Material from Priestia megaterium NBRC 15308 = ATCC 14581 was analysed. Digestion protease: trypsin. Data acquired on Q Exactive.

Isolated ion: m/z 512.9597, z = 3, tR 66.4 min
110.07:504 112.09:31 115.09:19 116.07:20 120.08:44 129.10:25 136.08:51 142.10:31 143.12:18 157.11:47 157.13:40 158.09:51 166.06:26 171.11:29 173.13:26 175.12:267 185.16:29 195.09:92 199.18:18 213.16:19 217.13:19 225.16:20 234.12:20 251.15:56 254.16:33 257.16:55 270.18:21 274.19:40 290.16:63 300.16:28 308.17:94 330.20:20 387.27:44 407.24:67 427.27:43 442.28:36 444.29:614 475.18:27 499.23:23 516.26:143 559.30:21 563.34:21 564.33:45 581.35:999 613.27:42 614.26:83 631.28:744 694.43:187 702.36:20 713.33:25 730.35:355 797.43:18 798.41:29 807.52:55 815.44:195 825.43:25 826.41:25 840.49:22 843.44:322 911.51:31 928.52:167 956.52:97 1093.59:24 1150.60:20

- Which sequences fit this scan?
  #1 RPFDDVLIHGLVR	confident, 99%

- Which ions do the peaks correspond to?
  110.07 imm(H); 112.09 imm(R-17); 120.08 imm(F); 143.12 internal GL-28; 157.11 y1-18; 158.09 y1-17; 171.11 internal GL; 175.12 y1; 185.16 internal VL-28; 195.09 internal HG; 213.16 internal VL; 251.15 internal IH; 254.16 b2; 257.16 y2-17; 270.18 internal GLV; 274.19 y2; 308.17 internal IHG; 387.27 y3; 407.24 internal HGLV; 427.27 y4-17; 444.29 y4; 475.18 internal PFDD; 499.23 b4-17; 516.26 b4; 564.33 y5-17; 581.35 y5; 613.27 b5-18; 614.26 b5-17; 631.28 b5; 694.43 y6; 702.36 a6; 730.35 b6; 807.52 y7; 815.44 a7; 825.43 b7-18; 826.41 b7-17; 843.44 b7; 928.52 a8; 956.52 b8; 1150.60 b10